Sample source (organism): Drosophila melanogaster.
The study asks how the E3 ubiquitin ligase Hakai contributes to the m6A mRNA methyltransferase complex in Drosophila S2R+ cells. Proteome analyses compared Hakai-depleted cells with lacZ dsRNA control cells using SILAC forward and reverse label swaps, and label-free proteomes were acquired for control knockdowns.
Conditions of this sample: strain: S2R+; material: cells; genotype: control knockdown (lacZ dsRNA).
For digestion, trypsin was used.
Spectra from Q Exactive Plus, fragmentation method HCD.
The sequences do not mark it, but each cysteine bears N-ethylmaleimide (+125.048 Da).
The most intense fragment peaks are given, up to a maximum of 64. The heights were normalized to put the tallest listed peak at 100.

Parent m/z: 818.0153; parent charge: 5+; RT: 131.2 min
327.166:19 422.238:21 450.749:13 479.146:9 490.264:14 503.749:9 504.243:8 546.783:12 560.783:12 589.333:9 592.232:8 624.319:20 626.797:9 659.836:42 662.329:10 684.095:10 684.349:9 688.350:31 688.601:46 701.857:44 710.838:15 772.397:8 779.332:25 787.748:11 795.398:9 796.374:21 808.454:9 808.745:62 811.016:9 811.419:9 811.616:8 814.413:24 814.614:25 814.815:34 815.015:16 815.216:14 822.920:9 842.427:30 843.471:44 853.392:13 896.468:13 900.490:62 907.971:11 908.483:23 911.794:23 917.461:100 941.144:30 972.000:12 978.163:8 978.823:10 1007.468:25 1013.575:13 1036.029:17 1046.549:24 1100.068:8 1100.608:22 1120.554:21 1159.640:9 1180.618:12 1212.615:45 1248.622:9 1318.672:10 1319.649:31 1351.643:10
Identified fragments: 327.166 int PQT | 503.749 b10-H2O++ | 504.243 b10-NH3++ | 560.783 b11-NH3++ | 624.319 b12-H2O++ | 659.836 b13-H2O++ | 772.397 b15-H2O++ | 796.374 b7-NH3 | 808.745 y21+++ | 814.413 p-H2O^5 | 814.614 p-NH3^5 | 814.815 p-NH3^5 M+1 | 815.015 p-NH3^5 M+2 | 815.216 p-NH3^5 M+3 | 822.920 b16-H2O++ | 842.427 y22+++ | 853.392 b8-NH3 | 907.971 y16++ | 917.461 y24+++ | 941.144 y25+++ | 972.000 y17++ | 1007.468 b10-NH3 | 1036.029 y18++ | 1100.068 y19++ | 1120.554 b11-NH3 | 1180.618 y21-CH4SO++ | 1212.615 y21++ | 1248.622 b12-NH3 | 1318.672 b13-H2O | 1319.649 b13-NH3
Ranked matches:
* QPPQHPQGPGIQAPQTPQQQQFM[Oxidation]QHSRPLAEVLGTGR	0.60
Apparently also in the isolation window: LEQHSTVIGDDGVSLGPVQTGSVR [z=3] - 795.398 b7 | 843.471 y8 | 900.490 y9 | 908.483 b8 | 1013.575 y10 | 1100.608 y11 | 1351.643 b13